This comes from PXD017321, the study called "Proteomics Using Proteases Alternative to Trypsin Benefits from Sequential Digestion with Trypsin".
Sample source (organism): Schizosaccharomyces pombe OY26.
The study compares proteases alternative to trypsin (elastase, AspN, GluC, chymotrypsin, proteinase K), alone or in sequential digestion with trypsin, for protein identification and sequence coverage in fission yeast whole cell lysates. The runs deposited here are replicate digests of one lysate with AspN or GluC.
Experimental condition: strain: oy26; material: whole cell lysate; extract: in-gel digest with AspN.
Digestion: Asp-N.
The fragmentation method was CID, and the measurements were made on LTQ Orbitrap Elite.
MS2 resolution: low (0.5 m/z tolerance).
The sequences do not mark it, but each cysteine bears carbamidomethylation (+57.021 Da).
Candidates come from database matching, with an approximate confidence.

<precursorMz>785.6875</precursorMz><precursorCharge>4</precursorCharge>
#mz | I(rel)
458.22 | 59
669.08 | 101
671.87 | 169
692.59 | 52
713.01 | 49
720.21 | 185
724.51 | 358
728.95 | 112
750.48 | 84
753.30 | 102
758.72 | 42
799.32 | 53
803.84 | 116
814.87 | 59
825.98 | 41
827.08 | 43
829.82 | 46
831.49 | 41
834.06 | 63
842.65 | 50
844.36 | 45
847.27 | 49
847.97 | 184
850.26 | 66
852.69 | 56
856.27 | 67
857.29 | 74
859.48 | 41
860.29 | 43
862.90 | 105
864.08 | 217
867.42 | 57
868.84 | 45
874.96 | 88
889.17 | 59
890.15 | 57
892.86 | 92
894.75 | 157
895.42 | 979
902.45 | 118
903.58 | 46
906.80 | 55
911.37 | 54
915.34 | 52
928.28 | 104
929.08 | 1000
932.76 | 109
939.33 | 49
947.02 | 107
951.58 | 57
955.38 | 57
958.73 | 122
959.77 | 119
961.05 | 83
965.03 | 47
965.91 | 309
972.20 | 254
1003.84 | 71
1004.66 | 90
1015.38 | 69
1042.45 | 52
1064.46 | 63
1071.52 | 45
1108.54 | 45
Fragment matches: 852.69 -> y16 2+ | 902.45 -> y17 2+ +V | 958.73 -> y18 2+ +I | 753.30 -> y21 3+ +LDL | 458.22 -> b4 | 932.76 -> b17 2+ | 947.02 -> b26 3+
Best match: DLQTPQEALDLIVEAINKAGYEGKIKIGL, probability 0.90
Theoretical neutral mass: 3138.7176 Da | Precursor mass error: +1.0 ppm | Backbone bonds with an ion: 7 of 28 | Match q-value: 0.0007 | Source protein: Enolase 1-1 (eno101, P40370) | Location: 217-245